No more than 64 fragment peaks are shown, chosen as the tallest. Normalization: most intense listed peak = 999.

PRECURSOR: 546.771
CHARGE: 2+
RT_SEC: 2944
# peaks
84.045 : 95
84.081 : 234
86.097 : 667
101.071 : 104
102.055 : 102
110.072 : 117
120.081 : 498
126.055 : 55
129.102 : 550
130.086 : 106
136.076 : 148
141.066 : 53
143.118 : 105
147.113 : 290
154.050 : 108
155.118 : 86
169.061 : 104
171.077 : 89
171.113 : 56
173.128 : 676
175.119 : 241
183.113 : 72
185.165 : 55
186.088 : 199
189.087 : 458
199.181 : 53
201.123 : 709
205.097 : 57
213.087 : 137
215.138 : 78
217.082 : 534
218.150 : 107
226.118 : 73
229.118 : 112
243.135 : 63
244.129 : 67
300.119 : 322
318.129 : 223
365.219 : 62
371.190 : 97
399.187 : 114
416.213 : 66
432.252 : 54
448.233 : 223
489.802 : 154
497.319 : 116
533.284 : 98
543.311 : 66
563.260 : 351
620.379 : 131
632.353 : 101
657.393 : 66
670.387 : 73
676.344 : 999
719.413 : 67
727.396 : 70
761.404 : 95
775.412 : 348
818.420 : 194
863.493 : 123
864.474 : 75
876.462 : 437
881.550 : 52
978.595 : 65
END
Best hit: SETVLDC[Carbamidomethyl]IR
Certainty: 0.99
Alternatives: none close
Observed mass: 1091.527 Da
Residues whose order the peaks leave open: S1-E2, C7-I8
Assigned peaks:
| m/z | ion |
|---|---|
| 175.119 | y1 |
| 448.233 | y3 |
| 563.260 | y4 |
| 676.344 | y5 |
| 775.412 | y6 |
| 876.462 | y7 |
| 217.082 | b2 |
| 318.129 | b3 |
| 300.119 | b3-H2O |
| 399.187 | b4-H2O |
| 189.087 | a2 |
| 173.128 | int(TV-CO) |
| 183.113 | int(TV-H2O) |
| 201.123 | int(TV) |
| 229.118 | int(LD) |
| 84.045 | imm(E-H2O) |
| 86.097 | imm(L/I) |
| 102.055 | imm(E) |

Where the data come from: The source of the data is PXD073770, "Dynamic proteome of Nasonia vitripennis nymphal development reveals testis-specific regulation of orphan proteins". The sample was sourced from Nasonia vitripennis. The digestion used trypsin. Instrument used: Q Exactive HF.